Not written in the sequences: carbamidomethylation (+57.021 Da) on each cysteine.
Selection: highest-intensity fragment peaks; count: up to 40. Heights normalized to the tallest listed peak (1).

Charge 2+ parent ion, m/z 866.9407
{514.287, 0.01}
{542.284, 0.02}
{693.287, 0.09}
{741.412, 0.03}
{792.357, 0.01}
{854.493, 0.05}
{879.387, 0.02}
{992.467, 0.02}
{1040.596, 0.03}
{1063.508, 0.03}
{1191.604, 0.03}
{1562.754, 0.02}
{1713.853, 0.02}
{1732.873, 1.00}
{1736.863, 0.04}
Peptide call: AVEELKALSVPCSDSK
ID confidence: strong
Modified residues: only the fixed ones
Chemical formula: C73H125N19O27S
Mass error: -2.6 ppm
Intensity explained: 96%
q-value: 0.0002
Organism: Escherichia coli
Order taken from the database: A1-V2, E3-L5, P11-K16
Fragment ions: [(514.287, "a5"), (542.284, "b5"), (693.287, "y6"), (741.412, "b7"), (792.357, "y7"), (854.493, "b8"), (879.387, "y8"), (992.467, "y9"), (1040.596, "b10"), (1063.508, "y10"), (1191.604, "y11"), (1562.754, "y14"), (1732.873, "precursor")]

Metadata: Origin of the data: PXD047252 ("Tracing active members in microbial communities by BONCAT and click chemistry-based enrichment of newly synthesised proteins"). Species listed for the study: Saccharomyces cerevisiae and Escherichia coli str. K-12 substr. W3110. Recorded for this sample: extract: newly synthesised protein eluate (amino acid-blocked streptavidin beads). Peptides were produced with trypsin as the protease. Instrument for these spectra: Bruker Daltonics timsTOF series.